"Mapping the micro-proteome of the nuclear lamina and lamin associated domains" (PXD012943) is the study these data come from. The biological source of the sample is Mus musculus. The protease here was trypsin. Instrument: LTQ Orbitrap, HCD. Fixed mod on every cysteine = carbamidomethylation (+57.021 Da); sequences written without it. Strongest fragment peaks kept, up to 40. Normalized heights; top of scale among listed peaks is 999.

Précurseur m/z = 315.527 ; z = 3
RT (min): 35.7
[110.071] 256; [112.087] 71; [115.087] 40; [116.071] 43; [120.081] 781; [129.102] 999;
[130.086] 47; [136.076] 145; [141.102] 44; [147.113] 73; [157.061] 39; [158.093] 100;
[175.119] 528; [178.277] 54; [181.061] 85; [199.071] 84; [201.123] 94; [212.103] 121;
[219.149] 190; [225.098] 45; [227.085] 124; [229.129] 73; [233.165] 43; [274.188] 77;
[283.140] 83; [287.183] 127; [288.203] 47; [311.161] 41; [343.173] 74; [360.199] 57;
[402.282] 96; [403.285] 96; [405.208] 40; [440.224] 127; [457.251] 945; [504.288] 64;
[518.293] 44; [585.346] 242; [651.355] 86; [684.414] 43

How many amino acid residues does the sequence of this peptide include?
8 residues.

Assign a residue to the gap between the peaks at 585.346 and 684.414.
The residue matching the gap of 99.068 is valine (V), residue mass 99.068.

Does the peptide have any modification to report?
No reportable modification.

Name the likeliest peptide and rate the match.
IFVKPNAR
Assignment confidence: 99%

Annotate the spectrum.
[(112.087, "immonium R-17"), (120.081, "immonium F"), (158.093, "y1-17"), (175.119, "y1"), (212.103, "int(PN)"), (229.129, "y4(2+)"), (233.165, "a2"), (283.140, "int(PNA)"), (343.173, "y3-17"), (360.199, "y3"), (440.224, "y4-17"), (457.251, "y4"), (585.346, "y5"), (684.414, "y6")]